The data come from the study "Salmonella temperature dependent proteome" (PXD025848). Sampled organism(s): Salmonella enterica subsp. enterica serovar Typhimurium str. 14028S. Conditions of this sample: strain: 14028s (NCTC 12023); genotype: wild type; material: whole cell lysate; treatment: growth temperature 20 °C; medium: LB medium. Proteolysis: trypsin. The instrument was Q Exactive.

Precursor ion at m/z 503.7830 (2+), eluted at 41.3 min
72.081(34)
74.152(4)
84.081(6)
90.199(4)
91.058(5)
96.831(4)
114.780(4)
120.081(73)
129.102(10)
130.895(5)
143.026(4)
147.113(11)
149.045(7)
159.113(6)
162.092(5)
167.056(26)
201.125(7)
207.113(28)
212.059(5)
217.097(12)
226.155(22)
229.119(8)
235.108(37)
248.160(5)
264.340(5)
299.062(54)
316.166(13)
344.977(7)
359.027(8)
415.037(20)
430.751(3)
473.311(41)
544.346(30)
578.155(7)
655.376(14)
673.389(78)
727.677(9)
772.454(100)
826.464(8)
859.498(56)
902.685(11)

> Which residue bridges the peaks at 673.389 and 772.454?
It works out to 99.065, which fits valine (V) (residue mass 99.068).

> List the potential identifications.
FSVEAPKTK [99%]

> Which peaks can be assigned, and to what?
72.081: immonium V | 84.081: immonium K-NH3 | 120.081: immonium F | 129.102: y1-H2O | 147.113: y1 | 201.125: VE-CO internal | 207.113: a2 | 217.097: b2-H2O | 226.155: PK internal | 229.119: VE internal | 235.108: b2 | 248.160: y2 | 316.166: b3-H2O | 473.311: y4 | 544.346: y5 | 655.376: y6-H2O | 673.389: y6 | 772.454: y7 | 859.498: y8

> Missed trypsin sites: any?
Missed cleavages: 1; C-terminal to K7.

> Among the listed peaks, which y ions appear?
y1, y2, y4, y5, y6, y7 and y8.

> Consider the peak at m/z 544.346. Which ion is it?
You are looking at y5 at m/z 544.346, which corresponds to the last 5 residues (APKTK), charge 1+.